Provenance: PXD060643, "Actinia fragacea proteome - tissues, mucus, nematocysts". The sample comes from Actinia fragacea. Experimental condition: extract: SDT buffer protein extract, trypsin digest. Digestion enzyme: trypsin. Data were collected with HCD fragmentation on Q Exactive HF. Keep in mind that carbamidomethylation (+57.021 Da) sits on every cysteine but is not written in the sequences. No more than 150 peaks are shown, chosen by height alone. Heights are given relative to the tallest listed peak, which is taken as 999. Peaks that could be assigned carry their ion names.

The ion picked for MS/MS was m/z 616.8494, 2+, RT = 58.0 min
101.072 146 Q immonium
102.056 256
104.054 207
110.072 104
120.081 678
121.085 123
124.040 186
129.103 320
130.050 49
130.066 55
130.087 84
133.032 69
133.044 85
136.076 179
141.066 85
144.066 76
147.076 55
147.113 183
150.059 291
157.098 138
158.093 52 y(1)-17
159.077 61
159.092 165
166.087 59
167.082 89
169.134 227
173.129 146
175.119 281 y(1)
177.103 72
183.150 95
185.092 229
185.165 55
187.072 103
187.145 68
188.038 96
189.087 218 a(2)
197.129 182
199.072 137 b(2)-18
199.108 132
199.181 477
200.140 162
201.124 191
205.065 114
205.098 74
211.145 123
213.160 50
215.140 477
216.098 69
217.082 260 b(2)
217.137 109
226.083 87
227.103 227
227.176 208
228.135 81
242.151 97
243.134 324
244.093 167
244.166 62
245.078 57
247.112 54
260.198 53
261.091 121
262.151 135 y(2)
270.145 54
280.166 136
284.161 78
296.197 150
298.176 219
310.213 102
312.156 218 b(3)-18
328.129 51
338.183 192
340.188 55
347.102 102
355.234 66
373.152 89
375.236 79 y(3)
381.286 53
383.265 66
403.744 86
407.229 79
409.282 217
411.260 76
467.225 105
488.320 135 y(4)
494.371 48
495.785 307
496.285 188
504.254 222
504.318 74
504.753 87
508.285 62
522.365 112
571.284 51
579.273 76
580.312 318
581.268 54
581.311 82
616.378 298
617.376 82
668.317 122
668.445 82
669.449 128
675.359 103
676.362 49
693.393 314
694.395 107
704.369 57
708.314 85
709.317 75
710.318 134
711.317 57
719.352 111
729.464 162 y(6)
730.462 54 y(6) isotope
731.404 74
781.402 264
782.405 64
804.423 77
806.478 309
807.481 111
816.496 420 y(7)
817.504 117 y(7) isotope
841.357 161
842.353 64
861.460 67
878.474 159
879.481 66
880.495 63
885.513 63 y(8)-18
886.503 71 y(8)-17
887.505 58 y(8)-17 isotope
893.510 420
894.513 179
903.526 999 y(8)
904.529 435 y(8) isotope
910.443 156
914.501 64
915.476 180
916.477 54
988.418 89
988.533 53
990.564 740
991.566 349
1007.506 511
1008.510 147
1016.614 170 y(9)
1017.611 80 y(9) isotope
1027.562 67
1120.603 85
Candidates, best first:
* DTISSLQLLSR (0.99)
Molecular formula: C52H93N15O19
Calculated monoisotopic mass: 1231.6772 Da
Error: +5.7 ppm
Explained intensity: 19%
Bond coverage: 8 of 10
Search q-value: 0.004
From protein: Nesprin-1-like (LOC116308019, A0A6P8J3K3)
Precursor neutral mass: 1231.684 Da